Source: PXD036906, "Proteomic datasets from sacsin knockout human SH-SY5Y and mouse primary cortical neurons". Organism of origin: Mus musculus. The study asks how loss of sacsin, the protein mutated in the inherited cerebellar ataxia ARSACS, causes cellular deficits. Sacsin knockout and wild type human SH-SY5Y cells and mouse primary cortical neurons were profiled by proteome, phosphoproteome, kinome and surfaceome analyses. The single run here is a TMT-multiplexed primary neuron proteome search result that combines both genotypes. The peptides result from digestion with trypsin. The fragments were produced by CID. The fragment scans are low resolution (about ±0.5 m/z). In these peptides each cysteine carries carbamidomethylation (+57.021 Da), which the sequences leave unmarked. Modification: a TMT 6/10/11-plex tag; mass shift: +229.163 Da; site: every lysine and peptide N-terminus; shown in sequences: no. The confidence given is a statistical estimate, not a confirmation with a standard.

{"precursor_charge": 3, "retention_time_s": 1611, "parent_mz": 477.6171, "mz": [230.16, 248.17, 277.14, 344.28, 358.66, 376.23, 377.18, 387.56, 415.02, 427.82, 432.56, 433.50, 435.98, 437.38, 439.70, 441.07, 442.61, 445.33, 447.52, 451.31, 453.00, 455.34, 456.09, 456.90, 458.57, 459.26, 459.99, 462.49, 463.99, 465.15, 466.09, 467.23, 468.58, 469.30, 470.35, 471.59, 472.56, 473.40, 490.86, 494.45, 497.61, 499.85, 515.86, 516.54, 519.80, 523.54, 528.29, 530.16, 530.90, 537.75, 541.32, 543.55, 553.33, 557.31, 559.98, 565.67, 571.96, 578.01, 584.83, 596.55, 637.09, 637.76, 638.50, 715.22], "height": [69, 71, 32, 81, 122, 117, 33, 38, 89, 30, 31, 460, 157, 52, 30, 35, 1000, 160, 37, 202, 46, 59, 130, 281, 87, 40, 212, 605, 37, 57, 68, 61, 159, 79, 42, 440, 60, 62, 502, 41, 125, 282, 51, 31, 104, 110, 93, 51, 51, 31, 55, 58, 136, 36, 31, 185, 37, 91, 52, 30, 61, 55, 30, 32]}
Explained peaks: 358.66 is y5++ or b5++ | 376.23 is y1 | 377.18 is y1 isotope | 433.50 is y2 | 451.31 is y7++ | 471.59 is precursor-H2O+++ | 490.86 is b8-H2O++ | 499.85 is b8++ | 528.29 is b9++ | 565.67 is y9++
Call: AQTQGPSVGK (prob. 95%)
Formula: C56[13C]8H109N15[15N]2O19
Calculated mass: 1429.8295 Da
Precursor mass error: -0.0 ppm
Share of listed intensity explained: 32%
Backbone bonds with an ion: 4 of 9
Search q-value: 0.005
Source protein: Microtubule-associated protein tau (Mapt, P10637)
Protein positions: 310-319
Organism: Mus musculus
Residues whose order the peaks leave open: Q2-T3, Q4-V8